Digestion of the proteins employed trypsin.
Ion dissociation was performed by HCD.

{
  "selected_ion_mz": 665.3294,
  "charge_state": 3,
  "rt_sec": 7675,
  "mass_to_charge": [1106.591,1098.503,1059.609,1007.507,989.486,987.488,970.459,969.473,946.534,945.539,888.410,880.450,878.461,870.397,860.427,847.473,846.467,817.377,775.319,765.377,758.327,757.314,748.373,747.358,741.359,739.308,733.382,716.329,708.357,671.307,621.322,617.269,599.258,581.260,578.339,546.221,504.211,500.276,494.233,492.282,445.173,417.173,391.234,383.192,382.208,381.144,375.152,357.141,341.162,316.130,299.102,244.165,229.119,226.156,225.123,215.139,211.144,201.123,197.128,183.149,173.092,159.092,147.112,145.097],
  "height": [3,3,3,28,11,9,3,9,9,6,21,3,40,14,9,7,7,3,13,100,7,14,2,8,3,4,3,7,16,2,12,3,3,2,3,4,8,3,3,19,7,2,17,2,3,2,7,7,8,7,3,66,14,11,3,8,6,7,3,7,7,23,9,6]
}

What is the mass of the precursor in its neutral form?
1992.966 Da [(m/z − 1.00728) × 3].

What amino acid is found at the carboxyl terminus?
The residue is lysine (K).

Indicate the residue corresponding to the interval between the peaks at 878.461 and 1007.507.
That is a gap of 129.046, so it matches glutamate (E) (residue mass 129.043).

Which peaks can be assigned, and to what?
a2 145.097
y1 147.112
W immonium 159.092
b2 173.092
internal-VE-28 201.123
y2-18 226.156
internal-VE 229.119
y2 244.165
internal-WE 316.130
b3-18 341.162
internal-GSET 375.152
y7(2+) 383.192
y3 391.234
internal-TWE 417.173
internal-WEE 445.173
y4 492.282
internal-TWEE 546.221
y5 621.322
y6 708.357
b7-18 757.314
y7 765.377
b7 775.319
b8-18 870.397
y8 878.461
b8 888.410
b9-18 969.473
y9-18 989.486
y9 1007.507
b10-18 1098.503

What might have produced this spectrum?
ATWEETGLVELGSETFPK
How sure: 0.99

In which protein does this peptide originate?
PpiC domain-containing protein (B9G79_06975, A0A1Z3N774, Bdellovibrio bacteriovorus), residues 242 to 259.

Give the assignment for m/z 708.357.
m/z 708.357 is identified as y6, representing the last 6 residues (SETFPK), charge 1+.

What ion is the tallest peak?
m/z 765.377 is assigned as y7, that is, the last 7 residues (GSETFPK), charge 1+.

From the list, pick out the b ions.
b2, b7 and b8.